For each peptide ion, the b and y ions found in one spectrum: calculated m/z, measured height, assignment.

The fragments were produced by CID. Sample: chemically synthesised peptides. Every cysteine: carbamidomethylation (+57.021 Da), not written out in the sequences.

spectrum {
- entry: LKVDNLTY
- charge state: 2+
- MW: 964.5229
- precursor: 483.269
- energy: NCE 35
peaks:
[784.456, 1.000] <b7>
[182.081, 0.510] <y1>
[683.409, 0.330] <b6>
[283.129, 0.310] <y2>
[724.351, 0.240] <y6>
[242.186, 0.140] <b2>
[392.732, 0.140] <b7^2>
[456.282, 0.140] <b4>
[570.325, 0.120] <b5>
[396.213, 0.110] <y3>
[510.256, 0.050] <y4>
[341.255, 0.030] <b3>
[625.283, 0.030] <y5>
[852.446, 0.020] <y7>
[228.644, 0.010] <b4^2>
}

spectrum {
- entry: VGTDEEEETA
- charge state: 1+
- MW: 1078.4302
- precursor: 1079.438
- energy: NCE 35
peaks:
[889.342, 1.000] <b8>
[990.390, 0.793] <b9>
[760.300, 0.333] <b7>
[631.257, 0.222] <b6>
[502.214, 0.095] <b5>
[707.273, 0.079] <y6>
[373.172, 0.048] <b4>
[578.230, 0.032] <y5>
[980.369, 0.032] <y9>
[923.348, 0.016] <y8>
}

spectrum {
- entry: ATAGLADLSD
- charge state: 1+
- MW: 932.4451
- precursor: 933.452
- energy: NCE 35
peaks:
[713.383, 1.000] <b8>
[800.415, 0.583] <b9>
[600.299, 0.286] <b7>
[690.330, 0.209] <y7>
[761.368, 0.209] <y8>
[485.272, 0.088] <b6>
[414.235, 0.055] <b5>
[520.225, 0.055] <y5>
[334.161, 0.022] <y3>
[449.188, 0.022] <y4>
[633.309, 0.022] <y6>
[862.415, 0.011] <y9>
}

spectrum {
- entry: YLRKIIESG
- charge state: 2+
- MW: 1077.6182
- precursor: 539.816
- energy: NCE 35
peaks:
[787.519, 1.000] <b6>
[458.285, 0.860] <y8^2>
[674.435, 0.590] <b5>
[502.300, 0.430] <b8^2>
[916.561, 0.310] <b7>
[802.478, 0.200] <y7>
[394.263, 0.190] <b6^2>
[646.377, 0.190] <y6>
[433.256, 0.170] <b3>
[561.351, 0.160] <b4>
[518.282, 0.150] <y5>
[277.155, 0.110] <b2>
[292.114, 0.070] <y3>
[405.198, 0.070] <y4>
[323.692, 0.060] <y6^2>
[401.743, 0.060] <y7^2>
[163.071, 0.050] <y2>
[337.721, 0.040] <b5^2>
[915.562, 0.020] <y8>
[281.179, 0.010] <b4^2>
}

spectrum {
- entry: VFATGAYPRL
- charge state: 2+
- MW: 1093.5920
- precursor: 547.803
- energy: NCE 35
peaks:
[848.462, 1.000] <y8>
[676.378, 0.800] <y6>
[777.425, 0.640] <y7>
[385.256, 0.610] <y3>
[247.144, 0.520] <b2>
[619.356, 0.330] <y5>
[419.229, 0.300] <b4>
[318.181, 0.240] <b3>
[710.351, 0.230] <b7>
[476.250, 0.150] <b5>
[482.256, 0.130] <b9^2>
[424.735, 0.110] <y8^2>
[498.269, 0.100] <y9^2>
[288.203, 0.050] <y2>
[389.216, 0.040] <y7^2>
[995.531, 0.040] <y9>
[338.692, 0.020] <y6^2>
[807.404, 0.010] <b8>
}

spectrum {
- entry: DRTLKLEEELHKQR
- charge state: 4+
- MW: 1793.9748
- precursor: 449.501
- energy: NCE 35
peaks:
[591.317, 1.000] <y9^2>
[534.775, 0.877] <y8^2>
[431.272, 0.767] <y3>
[341.211, 0.658] <y5^2>
[614.362, 0.589] <b5>
[394.547, 0.466] <y9^3>
[470.254, 0.438] <y7^2>
[486.267, 0.438] <b4>
[284.669, 0.329] <y4^2>
[364.227, 0.274] <b6^2>
[568.331, 0.274] <y4>
[303.178, 0.247] <y2>
[437.246, 0.247] <y10^3>
[498.275, 0.205] <b12^3>
[540.962, 0.151] <b13^3>
[405.733, 0.137] <y6^2>
[557.791, 0.137] <b9^2>
[428.748, 0.123] <b7^2>
[175.119, 0.110] <y1>
[373.183, 0.110] <b3>
[455.577, 0.110] <b11^3>
[243.637, 0.096] <b4^2>
[681.415, 0.096] <y5>
[682.862, 0.096] <b11^2>
[508.623, 0.082] <y12^3>
[372.196, 0.068] <b9^3>
[655.365, 0.068] <y10^2>
[216.140, 0.055] <y3^2>
[286.168, 0.055] <b7^3>
[493.269, 0.055] <b8^2>
[272.135, 0.041] <b2>
[474.940, 0.041] <y11^3>
[560.657, 0.041] <y13^3>
[727.446, 0.041] <b6>
[187.095, 0.027] <b3^2>
[227.810, 0.027] <y5^3>
[307.685, 0.027] <b5^2>
[313.838, 0.027] <y7^3>
[329.182, 0.027] <b8^3>
[409.891, 0.027] <b10^3>
[810.458, 0.027] <y6>
[810.939, 0.014] <b13^2>
[856.489, 0.014] <b7>
[939.501, 0.014] <y7>
}

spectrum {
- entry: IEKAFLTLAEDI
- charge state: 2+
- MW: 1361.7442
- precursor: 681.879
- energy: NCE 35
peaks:
[616.332, 1.000] <b11^2>
[661.340, 0.628] <y6>
[702.419, 0.582] <b6>
[916.550, 0.465] <b8>
[560.293, 0.442] <y5>
[589.334, 0.419] <b5>
[803.466, 0.349] <b7>
[987.587, 0.349] <b9>
[774.424, 0.279] <y7>
[1116.630, 0.279] <b10>
[1120.625, 0.256] <y10>
[625.337, 0.233] <y11^2>
[558.819, 0.163] <b10^2>
[447.209, 0.140] <y4>
[921.493, 0.140] <y8>
[243.134, 0.116] <b2>
[247.129, 0.093] <y2>
[371.229, 0.093] <b3>
[376.171, 0.070] <y3>
[458.779, 0.070] <b8^2>
[442.266, 0.047] <b4>
[494.297, 0.047] <b9^2>
[1231.657, 0.047] <b11>
[402.237, 0.023] <b7^2>
[992.530, 0.023] <y9>
}